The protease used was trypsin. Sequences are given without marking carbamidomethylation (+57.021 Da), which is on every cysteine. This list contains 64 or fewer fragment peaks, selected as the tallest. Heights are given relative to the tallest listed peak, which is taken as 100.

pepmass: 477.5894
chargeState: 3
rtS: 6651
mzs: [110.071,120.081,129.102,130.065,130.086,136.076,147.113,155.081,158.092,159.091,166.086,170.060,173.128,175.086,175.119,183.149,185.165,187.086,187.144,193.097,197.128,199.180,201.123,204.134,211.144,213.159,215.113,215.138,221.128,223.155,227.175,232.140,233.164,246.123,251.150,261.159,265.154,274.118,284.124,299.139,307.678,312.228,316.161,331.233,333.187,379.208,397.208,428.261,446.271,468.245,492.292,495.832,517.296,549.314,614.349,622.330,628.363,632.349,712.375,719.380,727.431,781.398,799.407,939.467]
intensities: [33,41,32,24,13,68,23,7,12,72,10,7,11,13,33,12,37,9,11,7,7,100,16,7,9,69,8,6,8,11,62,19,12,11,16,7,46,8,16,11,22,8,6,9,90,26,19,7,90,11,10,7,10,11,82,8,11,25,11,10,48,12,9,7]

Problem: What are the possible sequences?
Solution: IQHLGYSWLTGR - 99%

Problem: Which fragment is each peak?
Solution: y1 175.119; y2 232.140; y3 333.187; y4 446.271; y5 632.349; y6 719.380; y8 939.467; y10^3 397.208; b3 379.208; b4 492.292; b5 549.314; b6 712.375; b7 799.407; y1-NH3 158.092; y2-NH3 215.113; y3-NH3 316.161; y4-H2O 428.261; b7-H2O 781.398; internal LT-CO 187.144; internal LT-H2O 197.128; internal LT 215.138; internal HL-CO 223.155; internal SW-CO 246.123; internal HL 251.150; internal SW 274.118; imm(H) 110.071; imm(Y) 136.076; imm(W) 159.091